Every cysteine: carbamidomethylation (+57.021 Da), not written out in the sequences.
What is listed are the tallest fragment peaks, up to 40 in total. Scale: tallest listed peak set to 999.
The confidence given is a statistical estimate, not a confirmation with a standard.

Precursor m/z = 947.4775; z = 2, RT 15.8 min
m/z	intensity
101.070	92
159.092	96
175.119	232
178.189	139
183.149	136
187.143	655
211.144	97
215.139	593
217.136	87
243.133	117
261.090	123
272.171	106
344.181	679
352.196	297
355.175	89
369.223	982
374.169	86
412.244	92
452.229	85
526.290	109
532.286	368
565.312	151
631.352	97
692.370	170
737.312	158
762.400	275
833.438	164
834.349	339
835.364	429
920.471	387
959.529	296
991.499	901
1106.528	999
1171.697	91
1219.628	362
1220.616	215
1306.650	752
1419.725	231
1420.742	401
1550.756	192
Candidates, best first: {"TLEMLSLDASAMVYPPR": 0.99}
Bonds covered: 15 of 16; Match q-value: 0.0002; Precursor neutral mass: 1892.940 Da
Matched peaks: 175.119 (y1) | 187.143 (a2) | 215.139 (b2) | 243.133 (int(LE)) | 261.090 (int(EM)) | 272.171 (y2) | 344.181 (b3) | 352.196 (y3-NH3) | 369.223 (y3) | 452.229 (y8-NH3++) | 532.286 (y4) | 631.352 (y5) | 762.400 (y6) | 833.438 (y7) | 920.471 (y8) | 991.499 (y9) | 1106.528 (y10) | 1219.628 (y11) | 1306.650 (y12) | 1419.725 (y13) | 1550.756 (y14)

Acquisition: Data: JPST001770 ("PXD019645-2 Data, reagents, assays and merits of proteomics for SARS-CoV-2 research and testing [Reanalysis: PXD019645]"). Digest: trypsin. Spectra were acquired on Orbitrap Fusion Lumos.